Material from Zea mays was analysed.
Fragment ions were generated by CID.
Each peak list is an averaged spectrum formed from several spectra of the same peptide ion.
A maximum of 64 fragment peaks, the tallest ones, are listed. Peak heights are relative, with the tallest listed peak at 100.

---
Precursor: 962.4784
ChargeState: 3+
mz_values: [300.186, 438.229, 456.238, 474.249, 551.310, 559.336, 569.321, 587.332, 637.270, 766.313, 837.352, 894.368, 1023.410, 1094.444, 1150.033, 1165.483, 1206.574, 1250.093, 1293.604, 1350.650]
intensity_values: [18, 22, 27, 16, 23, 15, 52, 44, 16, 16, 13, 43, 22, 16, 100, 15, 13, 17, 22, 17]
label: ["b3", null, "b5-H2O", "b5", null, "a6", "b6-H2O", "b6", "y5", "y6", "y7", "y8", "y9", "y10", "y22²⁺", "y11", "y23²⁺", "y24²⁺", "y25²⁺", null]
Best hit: SVLSSLPDVLVTHAMVAAAEGAEC[+57.0215]AVC[+57.0215]K
Confidence in the match: probable, 90%
Modifications: carbamidomethylation on C24 and carbamidomethylation on C27; Formula: C122H205N33O41S3; Theoretical neutral mass: 2884.4133 Da; Bonds covered: 11 of 27; Stretches of unproven order: S1-L3, P7-A17, C24-K28